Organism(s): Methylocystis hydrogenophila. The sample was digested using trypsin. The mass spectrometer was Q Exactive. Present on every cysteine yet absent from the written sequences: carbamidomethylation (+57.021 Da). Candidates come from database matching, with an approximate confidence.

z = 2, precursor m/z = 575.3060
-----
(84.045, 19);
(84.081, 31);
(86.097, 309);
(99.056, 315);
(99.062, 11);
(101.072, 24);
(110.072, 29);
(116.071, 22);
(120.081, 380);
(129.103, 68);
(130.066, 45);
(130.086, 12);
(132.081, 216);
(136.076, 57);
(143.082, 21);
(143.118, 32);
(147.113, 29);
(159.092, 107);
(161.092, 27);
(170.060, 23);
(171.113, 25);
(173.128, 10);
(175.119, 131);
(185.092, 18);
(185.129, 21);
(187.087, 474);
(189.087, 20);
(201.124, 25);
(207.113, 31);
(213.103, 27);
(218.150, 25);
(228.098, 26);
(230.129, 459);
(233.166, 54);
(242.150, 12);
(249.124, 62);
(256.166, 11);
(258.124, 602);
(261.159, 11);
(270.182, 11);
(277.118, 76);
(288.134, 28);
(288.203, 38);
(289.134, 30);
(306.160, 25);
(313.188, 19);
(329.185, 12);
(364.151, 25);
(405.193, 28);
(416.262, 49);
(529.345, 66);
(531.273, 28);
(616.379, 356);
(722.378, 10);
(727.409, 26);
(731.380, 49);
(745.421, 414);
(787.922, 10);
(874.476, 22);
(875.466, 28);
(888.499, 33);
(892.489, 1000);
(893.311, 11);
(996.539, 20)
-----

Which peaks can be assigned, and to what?
* 175.119 = y1
* 288.203 = y2
* 416.262 = y3
* 529.345 = y4
* 616.379 = y5
* 745.421 = y6
* 892.489 = y7
* 258.124 = b2
* 405.193 = b3
* 727.409 = y6-H2O
* 874.476 = y7-H2O
* 875.466 = y7-NH3
* 531.273 = y8-NH3^2+
* 230.129 = a2
* 173.128 = int SL-CO
* 201.124 = int SL
* 242.150 = int LQ
* 249.124 = int FE-CO
* 277.118 = int FE
* 364.151 = int FES
* 84.045 = imm E-H2O
* 86.097 = imm L/I
* 101.072 = imm Q
* 120.081 = imm F
* 159.092 = imm W

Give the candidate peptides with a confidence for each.
#1 AWFESLQLR (99%)